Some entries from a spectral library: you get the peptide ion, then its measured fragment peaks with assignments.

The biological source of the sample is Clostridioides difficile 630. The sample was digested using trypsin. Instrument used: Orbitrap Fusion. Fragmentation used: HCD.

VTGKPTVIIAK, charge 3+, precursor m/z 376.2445
ion 298.176: 1.00 = PTV internal
ion 411.260: 1.00 = PTVI internal
ion 186.124: 0.83
ion 741.488: 0.72 = y7
ion 218.150: 0.68 = y2
ion 280.165: 0.64 = PTV-H2O internal
ion 383.265: 0.45
ion 331.234: 0.44 = y3
ion 147.113: 0.43 = y1
ion 173.128: 0.34 = a2
ion 199.108: 0.29
ion 181.097: 0.29
ion 444.318: 0.29 = y4
ion 584.341: 0.25 = b6
ion 201.123: 0.22 = b2
ion 524.344: 0.20 = PTVII internal
ion 464.261: 0.19
ion 697.425: 0.17
ion 644.434: 0.16 = y6
ion 543.388: 0.14 = y5
ion 175.119: 0.13
ion 200.139: 0.12 = y2-H2O
ion 371.247: 0.12 = y7^2+
ion 314.207: 0.12 = y3-NH3
ion 642.284: 0.12
ion 317.194: 0.11
ion 169.097: 0.11
ion 233.165: 0.11
ion 482.298: 0.11 = b10-NH3^2+
ion 199.180: 0.11
ion 171.113: 0.10
ion 614.288: 0.10
ion 496.349: 0.10
ion 213.160: 0.09
ion 287.171: 0.09 = TGK internal
ion 173.445: 0.09
ion 227.176: 0.09
ion 393.249: 0.09
ion 506.333: 0.09
ion 566.330: 0.08 = b6-H2O
Estimated confidence: secure, 99%

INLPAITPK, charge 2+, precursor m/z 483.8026
ion 228.134: 1.00 = b2
ion 626.388: 0.67 = y6
ion 244.165: 0.46 = y2
ion 383.229: 0.30 = PAIT internal
ion 345.213: 0.25 = y3
ion 211.108: 0.22 = b2-NH3
ion 282.181: 0.21 = LPA internal
ion 200.140: 0.19 = a2
ion 169.097: 0.18 = PA internal
ion 739.470: 0.17 = y7
ion 365.219: 0.17
ion 183.113: 0.17
ion 173.429: 0.16
ion 173.449: 0.14
ion 313.696: 0.13 = y6^2+
ion 853.512: 0.11 = y8
ion 529.335: 0.09 = y5
ion 296.197: 0.09
ion 301.188: 0.07
ion 226.155: 0.07 = y2-H2O
ion 147.113: 0.06 = y1
ion 270.145: 0.05
ion 458.297: 0.05 = y4
ion 496.314: 0.05
ion 341.219: 0.05 = b3
ion 215.140: 0.05 = IT internal
ion 836.494: 0.05 = y8-NH3
ion 608.378: 0.04 = y6-H2O
ion 582.359: 0.04
ion 339.204: 0.04
ion 355.236: 0.03
ion 379.199: 0.03
ion 396.224: 0.03 = NLPA internal
ion 610.359: 0.03
ion 395.264: 0.03 = LPAI internal
ion 509.309: 0.03 = b5
ion 478.305: 0.02
ion 211.144: 0.02 = LP internal
ion 492.285: 0.02 = b5-NH3
ion 254.186: 0.02
Estimated confidence: secure, 99%